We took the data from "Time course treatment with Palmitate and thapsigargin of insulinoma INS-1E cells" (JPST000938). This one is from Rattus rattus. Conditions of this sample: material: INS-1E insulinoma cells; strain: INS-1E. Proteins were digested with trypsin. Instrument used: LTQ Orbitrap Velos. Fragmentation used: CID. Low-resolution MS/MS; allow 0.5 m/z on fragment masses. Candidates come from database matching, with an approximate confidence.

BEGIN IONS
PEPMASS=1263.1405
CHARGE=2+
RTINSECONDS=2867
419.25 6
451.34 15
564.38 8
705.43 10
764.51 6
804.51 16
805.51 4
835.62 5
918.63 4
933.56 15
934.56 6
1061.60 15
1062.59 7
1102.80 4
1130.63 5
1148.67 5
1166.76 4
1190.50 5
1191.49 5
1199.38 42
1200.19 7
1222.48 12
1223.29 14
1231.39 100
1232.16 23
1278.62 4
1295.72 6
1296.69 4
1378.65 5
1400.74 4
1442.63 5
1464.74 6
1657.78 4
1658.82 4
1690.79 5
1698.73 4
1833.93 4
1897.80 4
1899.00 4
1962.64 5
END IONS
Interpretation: [iTRAQ8plex]-NATNVEQSFM[Oxidation]TM[Oxidation]AAEIK[iTRAQ8plex]
Estimated probability: 99%
Modifications: an iTRAQ 8-plex tag on the N-terminus, oxidation on M10, oxidation on M12 and an iTRAQ 8-plex tag on K17; Molecular formula: C93[13C]14H177N27[15N]2O36S2; Backbone bonds with an ion: 12 of 16; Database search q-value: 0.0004; Measured neutral mass: 2524.266 Da; Order not fixed by the main ion series: A2-N4, T11-M12, A14-E15
Peak assignments:
419.25  b1
451.34  y1
564.38  y2
705.43  b4
764.51  y4
804.51  b5
805.51  b5 13C
835.62  y5
933.56  b6
934.56  b6 13C
1061.60  b7
1062.59  b7 13C
1130.63  b8-H2O
1148.67  b8
1278.62  b9-NH3
1295.72  b9
1296.69  b9 13C
1442.63  b10
1464.74  y10
1690.79  b12